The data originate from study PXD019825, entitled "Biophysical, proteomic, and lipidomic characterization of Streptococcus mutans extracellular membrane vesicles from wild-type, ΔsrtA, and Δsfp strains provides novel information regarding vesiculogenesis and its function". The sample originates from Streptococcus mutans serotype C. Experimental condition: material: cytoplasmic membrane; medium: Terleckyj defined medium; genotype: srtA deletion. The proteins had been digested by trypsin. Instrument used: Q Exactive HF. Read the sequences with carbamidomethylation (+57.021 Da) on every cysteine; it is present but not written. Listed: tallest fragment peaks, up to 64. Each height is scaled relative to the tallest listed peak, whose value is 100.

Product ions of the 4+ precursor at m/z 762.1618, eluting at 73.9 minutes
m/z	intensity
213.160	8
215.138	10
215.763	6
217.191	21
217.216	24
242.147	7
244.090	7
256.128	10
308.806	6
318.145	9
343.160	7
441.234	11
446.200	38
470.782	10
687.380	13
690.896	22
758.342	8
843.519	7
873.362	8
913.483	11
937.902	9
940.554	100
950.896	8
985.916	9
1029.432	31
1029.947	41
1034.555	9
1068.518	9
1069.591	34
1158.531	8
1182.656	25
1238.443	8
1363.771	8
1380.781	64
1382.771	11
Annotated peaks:
940.55,y(8)
470.78,y(8)^2+
1069.59,y(9)
1380.78,y(12)
690.90,y(12)^2+
913.48,y(16)^2+
1363.77,y(12)-17
1182.66,y(21)-18^2+
256.13,b(3)-18
215.14,int(TI)
242.15,int(LQ)
244.09,int(NE)
318.15,int(PGY)
441.23,int(PTIE)
446.20,int(PGYQ)
Match: VSSFNETTIKIPGYQPTIEPNNLQVKK 0.60